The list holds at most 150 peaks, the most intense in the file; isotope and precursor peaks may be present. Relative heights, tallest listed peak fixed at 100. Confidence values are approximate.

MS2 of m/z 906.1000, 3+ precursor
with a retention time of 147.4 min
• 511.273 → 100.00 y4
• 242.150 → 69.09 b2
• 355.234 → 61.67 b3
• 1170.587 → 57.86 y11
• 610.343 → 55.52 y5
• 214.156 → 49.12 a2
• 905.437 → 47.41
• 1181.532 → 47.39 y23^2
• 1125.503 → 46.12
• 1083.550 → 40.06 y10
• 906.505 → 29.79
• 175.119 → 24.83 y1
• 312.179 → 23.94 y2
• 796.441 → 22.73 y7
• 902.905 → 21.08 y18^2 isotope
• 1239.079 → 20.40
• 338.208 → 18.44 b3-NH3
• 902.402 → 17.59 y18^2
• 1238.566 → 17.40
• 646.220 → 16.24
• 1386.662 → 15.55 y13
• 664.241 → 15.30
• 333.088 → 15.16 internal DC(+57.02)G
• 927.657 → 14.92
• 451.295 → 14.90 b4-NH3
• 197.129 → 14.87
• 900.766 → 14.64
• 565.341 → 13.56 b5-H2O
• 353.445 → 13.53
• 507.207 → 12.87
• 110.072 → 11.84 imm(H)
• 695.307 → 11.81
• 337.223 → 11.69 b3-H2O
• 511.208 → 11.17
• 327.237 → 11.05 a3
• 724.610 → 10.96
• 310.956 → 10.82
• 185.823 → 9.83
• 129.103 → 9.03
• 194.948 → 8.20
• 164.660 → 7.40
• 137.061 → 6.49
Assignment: QLLLDC(+57.02)GLGN(+0.98)GSTSESGTESVVAQHR, probability 0.90
PTMs: carbamidomethylation on C6 and deamidation on N10 | Formula: C110H182N34O44S | Calculated monoisotopic mass: 2715.2770 Da | Error: +0.4 ppm | Intensity explained: 67% | Cleavages seen: 11 of 25 | Neutral mass: 2715.278 Da

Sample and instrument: Sample source (organism): Homo sapiens. Sample conditions: strain: HEK293T; material: cells; method: Q Exactive, data-dependent MS/MS. The enzyme used for digestion was trypsin. Precursors were fragmented using HCD.